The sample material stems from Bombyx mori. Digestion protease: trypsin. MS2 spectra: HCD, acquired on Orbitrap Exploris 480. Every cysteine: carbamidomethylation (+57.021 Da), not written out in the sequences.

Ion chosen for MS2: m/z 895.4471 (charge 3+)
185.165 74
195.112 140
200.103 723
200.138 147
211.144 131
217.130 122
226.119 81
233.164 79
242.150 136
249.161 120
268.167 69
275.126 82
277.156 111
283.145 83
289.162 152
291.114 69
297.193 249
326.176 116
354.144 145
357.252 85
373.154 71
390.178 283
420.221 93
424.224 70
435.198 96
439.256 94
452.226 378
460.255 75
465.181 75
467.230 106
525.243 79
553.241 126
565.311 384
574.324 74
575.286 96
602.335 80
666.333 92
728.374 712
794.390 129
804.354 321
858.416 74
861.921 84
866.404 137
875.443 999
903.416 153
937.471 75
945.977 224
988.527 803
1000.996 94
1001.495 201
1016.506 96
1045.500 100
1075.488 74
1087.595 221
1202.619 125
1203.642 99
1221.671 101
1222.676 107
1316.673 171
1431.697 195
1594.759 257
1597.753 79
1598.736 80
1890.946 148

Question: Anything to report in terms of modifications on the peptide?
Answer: Yes. Present: oxidation to kynurenine on W3.

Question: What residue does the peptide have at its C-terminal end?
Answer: R, arginine.

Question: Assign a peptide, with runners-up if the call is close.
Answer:
1) AQW[+3.9949]YLQPAKYDNDVLFYIYNR [0.90]

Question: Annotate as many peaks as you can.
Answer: {"875.443": "y6", "988.527": "y7", "200.103": "b2", "728.374": "y5", "565.311": "y4", "452.226": "y3", "390.178": "b3", "1594.759": "y12", "297.193": "int(PAK)", "945.977": "y15^2", "1087.595": "y8", "1001.495": "y16-17^2", "1431.697": "y11", "1316.673": "y10", "289.162": "y2", "1890.946": "y15", "200.138": "int(AK)", "354.144": "int(W[+3.9949]Y)", "242.150": "int(LQ)", "794.390": "b6", "553.241": "b4", "1202.619": "y9", "249.161": "int(YL-28)", "277.156": "int(YL)", "467.230": "int(W[+3.9949]YL)", "435.198": "y3-17", "575.286": "int(PAKYD)", "1000.996": "y16-18^2", "666.333": "b5", "861.921": "y13^2", "226.119": "int(QP)", "525.243": "a4", "460.255": "int(PAKY)", "937.471": "y15-17^2", "858.416": "y6-17", "373.154": "b3-17", "424.224": "int(LFY)"}

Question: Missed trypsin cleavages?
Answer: Yes, 1; the enzyme did not cut after K9.

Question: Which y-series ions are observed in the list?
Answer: y2, y3, y4, y5, y6, y7, y8, y9, y10, y11, y12, y13 and y15.